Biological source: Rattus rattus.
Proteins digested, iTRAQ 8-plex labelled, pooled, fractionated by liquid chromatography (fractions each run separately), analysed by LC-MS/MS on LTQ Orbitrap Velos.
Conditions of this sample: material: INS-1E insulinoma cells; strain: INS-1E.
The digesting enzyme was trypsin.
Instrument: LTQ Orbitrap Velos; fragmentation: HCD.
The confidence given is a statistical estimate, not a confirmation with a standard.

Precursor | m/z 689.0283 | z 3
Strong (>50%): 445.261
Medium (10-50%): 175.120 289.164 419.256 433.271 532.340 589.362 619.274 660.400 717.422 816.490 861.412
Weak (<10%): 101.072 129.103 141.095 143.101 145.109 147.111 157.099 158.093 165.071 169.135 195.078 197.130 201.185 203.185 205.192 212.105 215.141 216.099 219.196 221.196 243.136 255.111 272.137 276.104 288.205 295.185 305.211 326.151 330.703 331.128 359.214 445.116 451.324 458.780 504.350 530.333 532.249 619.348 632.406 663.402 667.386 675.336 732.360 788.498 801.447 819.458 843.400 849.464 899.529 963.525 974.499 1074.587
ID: (+304.21)-NIGAGVM(+15.99)QIEISQDNR (0.99)
Modified residues: an iTRAQ 8-plex tag on the N-terminus and oxidation on M7 | Chemical formula: C78[13C]7H145N26[15N]O30S | Precursor error: +2.6 ppm | Intensity explained: 54% | Backbone bonds with an ion: 14 of 15 | Source protein: Dmx-like 2 (Dmxl2, F1M3W5) | Residues: 3012-3027 | Neutral mass: 2064.063 Da | Order not shown by the fragments: Q13-D14
Assignments: 717.422 -> b5; 419.256 -> b1; 289.164 -> y2; 589.362 -> b3; 861.412 -> y7; 816.490 -> b6; 175.120 -> y1; 660.400 -> b4; 532.340 -> b2; 619.274 -> y5; 732.360 -> y6; 272.137 -> y2-NH3; 276.104 -> internal M(+15.99)Q; 788.498 -> a6; 101.072 -> Q immonium; 504.350 -> a2; 158.093 -> y1-NH3; 305.211 -> whole tag; 974.499 -> y8; 243.136 -> internal IE; 215.141 -> internal IE-CO; 632.406 -> a4; 843.400 -> y7-H2O; 216.099 -> internal SQ; 129.103 -> internal GV-CO; 963.525 -> b7; 899.529 -> b7-CH4SO; 532.249 -> y4; 331.128 -> internal SQD; 157.099 -> internal GV